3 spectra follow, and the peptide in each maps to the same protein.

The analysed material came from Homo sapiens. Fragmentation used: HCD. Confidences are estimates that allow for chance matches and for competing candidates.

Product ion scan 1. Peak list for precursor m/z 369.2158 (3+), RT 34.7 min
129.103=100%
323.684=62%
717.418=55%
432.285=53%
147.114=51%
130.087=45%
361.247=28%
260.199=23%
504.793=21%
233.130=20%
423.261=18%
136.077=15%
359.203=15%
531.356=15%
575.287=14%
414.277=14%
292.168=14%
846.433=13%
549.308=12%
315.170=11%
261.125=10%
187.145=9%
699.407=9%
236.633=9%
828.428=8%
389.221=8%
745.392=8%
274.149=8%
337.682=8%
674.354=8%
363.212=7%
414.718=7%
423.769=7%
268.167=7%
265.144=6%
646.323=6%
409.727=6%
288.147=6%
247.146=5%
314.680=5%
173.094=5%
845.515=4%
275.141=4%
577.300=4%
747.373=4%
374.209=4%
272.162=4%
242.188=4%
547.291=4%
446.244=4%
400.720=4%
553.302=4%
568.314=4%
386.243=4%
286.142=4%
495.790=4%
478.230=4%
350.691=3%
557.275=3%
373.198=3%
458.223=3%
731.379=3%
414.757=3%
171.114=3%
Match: PYKGEVATLK [99%]
Fragment annotation:
129.103=100% (y1-H2O)
323.684=62% (?)
717.418=55% (y7)
432.285=53% (y4)
147.114=51% (y1)
130.087=45% (y1-NH3)
361.247=28% (y3)
260.199=23% (y2)
504.793=21% (y9++)
233.130=20% (a2)
423.261=18% (y8++)
136.077=15% (immonium Y)
359.203=15% (?)
531.356=15% (y5)
575.287=14% (b5)
414.277=14% (y4-H2O)
292.168=14% (int YK)
846.433=13% (b8)
549.308=12% (?)
315.170=11% (int KGE)
261.125=10% (b2)
187.145=9% (?)
699.407=9% (y7-H2O)
236.633=9% (?)
828.428=8% (b8-H2O)
389.221=8% (b3)
745.392=8% (b7)
274.149=8% (?)
337.682=8% (b6++)
674.354=8% (b6)
363.212=7% (precursor-H2O+++)
414.718=7% (b8-H2O++)
423.769=7% (?)
268.167=7% (?)
265.144=6% (?)
646.323=6% (?)
409.727=6% (?)
288.147=6% (b5++)
247.146=5% (?)
314.680=5% (?)
173.094=5% (int AT)
845.515=4% (y8)
275.141=4% (?)
577.300=4% (?)
747.373=4% (?)
374.209=4% (?)
272.162=4% (int VAT)
242.188=4% (y2-H2O)
547.291=4% (a5)
446.244=4% (b4)
400.720=4% (?)
553.302=4% (?)
568.314=4% (?)
386.243=4% (?)
286.142=4% (int GEV)
495.790=4% (y9-H2O++)
478.230=4% (int YKGE)
350.691=3% (?)
557.275=3% (b5-H2O)
373.198=3% (b7++)
458.223=3% (?)
731.379=3% (?)
414.757=3% (?)
171.114=3% (int VA)

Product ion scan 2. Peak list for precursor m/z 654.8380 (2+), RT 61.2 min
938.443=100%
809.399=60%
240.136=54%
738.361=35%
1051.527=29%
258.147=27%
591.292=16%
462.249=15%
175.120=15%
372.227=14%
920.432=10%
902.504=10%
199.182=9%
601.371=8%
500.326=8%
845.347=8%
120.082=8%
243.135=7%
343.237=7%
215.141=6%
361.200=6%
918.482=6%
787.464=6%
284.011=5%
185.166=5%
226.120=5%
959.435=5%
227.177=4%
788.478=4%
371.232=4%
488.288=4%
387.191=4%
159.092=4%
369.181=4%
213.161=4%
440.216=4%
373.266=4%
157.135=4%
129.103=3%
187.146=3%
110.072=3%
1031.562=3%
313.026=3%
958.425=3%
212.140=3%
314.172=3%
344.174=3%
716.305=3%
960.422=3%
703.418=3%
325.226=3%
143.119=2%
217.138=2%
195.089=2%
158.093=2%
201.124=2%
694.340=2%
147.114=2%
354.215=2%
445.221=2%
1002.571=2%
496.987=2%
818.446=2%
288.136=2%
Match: GSLIEAFETWR [99%]
Fragment annotation:
938.443=100% (y7)
809.399=60% (y6)
240.136=54% (b3-H2O)
738.361=35% (y5)
1051.527=29% (y8)
258.147=27% (b3)
591.292=16% (y4)
462.249=15% (y3)
175.120=15% (y1)
372.227=14% (?)
920.432=10% (y7-H2O)
902.504=10% (?)
199.182=9% (int LI-CO)
601.371=8% (?)
500.326=8% (?)
845.347=8% (?)
120.082=8% (immonium F)
243.135=7% (int IE)
343.237=7% (a4)
215.141=6% (int IE-CO)
361.200=6% (y2)
918.482=6% (?)
787.464=6% (?)
284.011=5% (?)
185.166=5% (?)
226.120=5% (?)
959.435=5% (?)
227.177=4% (int LI)
788.478=4% (?)
371.232=4% (b4)
488.288=4% (?)
387.191=4% (?)
159.092=4% (immonium W)
369.181=4% (?)
213.161=4% (?)
440.216=4% (?)
373.266=4% (?)
157.135=4% (?)
129.103=3% (?)
187.146=3% (?)
110.072=3% (?)
1031.562=3% (?)
313.026=3% (?)
958.425=3% (?)
212.140=3% (?)
314.172=3% (int IEA)
344.174=3% (y2-NH3)
716.305=3% (?)
960.422=3% (?)
703.418=3% (?)
325.226=3% (?)
143.119=2% (?)
217.138=2% (?)
195.089=2% (?)
158.093=2% (y1-NH3)
201.124=2% (int SL)
694.340=2% (?)
147.114=2% (?)
354.215=2% (?)
445.221=2% (y3-NH3)
1002.571=2% (?)
496.987=2% (?)
818.446=2% (?)
288.136=2% (int TW)

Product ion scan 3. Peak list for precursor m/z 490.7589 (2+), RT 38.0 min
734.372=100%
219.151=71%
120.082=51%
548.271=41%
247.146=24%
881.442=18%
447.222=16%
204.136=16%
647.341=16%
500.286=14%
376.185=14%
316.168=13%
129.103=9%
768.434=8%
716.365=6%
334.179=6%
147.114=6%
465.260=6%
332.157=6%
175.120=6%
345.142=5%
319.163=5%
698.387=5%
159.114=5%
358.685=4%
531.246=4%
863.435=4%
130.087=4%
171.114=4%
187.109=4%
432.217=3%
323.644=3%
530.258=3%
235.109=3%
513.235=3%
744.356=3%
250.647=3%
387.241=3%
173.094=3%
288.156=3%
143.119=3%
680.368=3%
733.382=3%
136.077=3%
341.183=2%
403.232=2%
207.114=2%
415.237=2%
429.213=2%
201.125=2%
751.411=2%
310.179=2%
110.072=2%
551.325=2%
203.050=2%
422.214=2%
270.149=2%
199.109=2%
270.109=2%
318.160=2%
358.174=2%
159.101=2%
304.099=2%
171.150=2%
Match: VFSVTAGDGK [99%]
Fragment annotation:
734.372=100% (y8)
219.151=71% (a2)
120.082=51% (immonium F)
548.271=41% (y6)
247.146=24% (b2)
881.442=18% (y9)
447.222=16% (y5)
204.136=16% (y2)
647.341=16% (y7)
500.286=14% (?)
376.185=14% (y4)
316.168=13% (b3-H2O)
129.103=9% (y1-H2O)
768.434=8% (?)
716.365=6% (y8-H2O)
334.179=6% (b3)
147.114=6% (y1)
465.260=6% (?)
332.157=6% (?)
175.120=6% (?)
345.142=5% (int TAGD)
319.163=5% (y3)
698.387=5% (?)
159.114=5% (?)
358.685=4% (y8-H2O++)
531.246=4% (y6-NH3)
863.435=4% (y9-H2O)
130.087=4% (y1-NH3)
171.114=4% (?)
187.109=4% (y2-NH3)
432.217=3% (y9-H2O++)
323.644=3% (?)
530.258=3% (y6-H2O)
235.109=3% (int FS)
513.235=3% (?)
744.356=3% (?)
250.647=3% (?)
387.241=3% (?)
173.094=3% (int TA)
288.156=3% (int SVT)
143.119=3% (?)
680.368=3% (?)
733.382=3% (?)
136.077=3% (?)
341.183=2% (?)
403.232=2% (?)
207.114=2% (int FS-CO)
415.237=2% (b4-H2O)
429.213=2% (y5-H2O)
201.125=2% (int VT)
751.411=2% (?)
310.179=2% (?)
110.072=2% (?)
551.325=2% (?)
203.050=2% (?)
422.214=2% (?)
270.149=2% (int SVT-H2O)
199.109=2% (?)
270.109=2% (?)
318.160=2% (?)
358.174=2% (y4-H2O)
159.101=2% (?)
304.099=2% (?)
171.150=2% (?)

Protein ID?
Dihydropyrimidinase (DPYS, Q14117).

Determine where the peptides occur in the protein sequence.
GSLIEAFETWR (108-118), VFSVTAGDGK (452-461), PYKGEVATLK (492-501).

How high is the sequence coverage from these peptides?
31 out of 519 residues (6%).